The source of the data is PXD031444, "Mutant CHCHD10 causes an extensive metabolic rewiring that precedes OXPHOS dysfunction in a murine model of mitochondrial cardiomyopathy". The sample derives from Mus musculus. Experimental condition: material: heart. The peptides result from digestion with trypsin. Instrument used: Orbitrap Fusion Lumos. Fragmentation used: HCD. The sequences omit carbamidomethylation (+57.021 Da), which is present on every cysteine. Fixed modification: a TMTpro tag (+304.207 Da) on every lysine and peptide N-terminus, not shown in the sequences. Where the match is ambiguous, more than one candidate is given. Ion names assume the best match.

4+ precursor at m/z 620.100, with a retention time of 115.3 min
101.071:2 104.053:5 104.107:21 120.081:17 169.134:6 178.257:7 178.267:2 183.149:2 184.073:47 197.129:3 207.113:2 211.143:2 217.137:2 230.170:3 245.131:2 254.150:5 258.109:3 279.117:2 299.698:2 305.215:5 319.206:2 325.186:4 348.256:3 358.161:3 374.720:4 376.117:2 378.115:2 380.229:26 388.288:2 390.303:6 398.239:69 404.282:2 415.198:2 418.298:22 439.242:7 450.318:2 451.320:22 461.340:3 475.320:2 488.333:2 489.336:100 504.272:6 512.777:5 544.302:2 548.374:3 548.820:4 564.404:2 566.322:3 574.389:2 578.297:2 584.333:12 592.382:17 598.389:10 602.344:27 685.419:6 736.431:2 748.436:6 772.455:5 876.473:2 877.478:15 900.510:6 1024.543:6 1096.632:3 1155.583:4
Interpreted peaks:
101.071: imm(Q)
104.053: imm(M)
120.081: imm(F)
169.134: internal PV-28
183.149: internal LP-28
197.129: internal PV
211.143: internal LP
217.137: internal MI-28
245.131: internal MI
254.150: internal PVG
258.109: internal QE
279.117: internal FM
299.698: y2^2
305.215: cleaved tag
325.186: internal PVGA
390.303: a1
418.298: b1
451.320: y1
461.340: a2
489.336: b2
548.820: y8^2
592.382: a3
598.389: y2
685.419: y3
748.436: b4
772.455: y4
877.478: b5
900.510: y6
1024.543: b6
1096.632: y8
1155.583: b7
Putative peptide: LAMQEFMILPVGASSFK (confidence 99%)
Intensity explained: 52%; Source protein: Beta-enolase (Eno3, P21550); Location: 163-179; Taxon: Mus musculus; Residues the ladder does not order: M3-Q4, P10-V11, G12-A13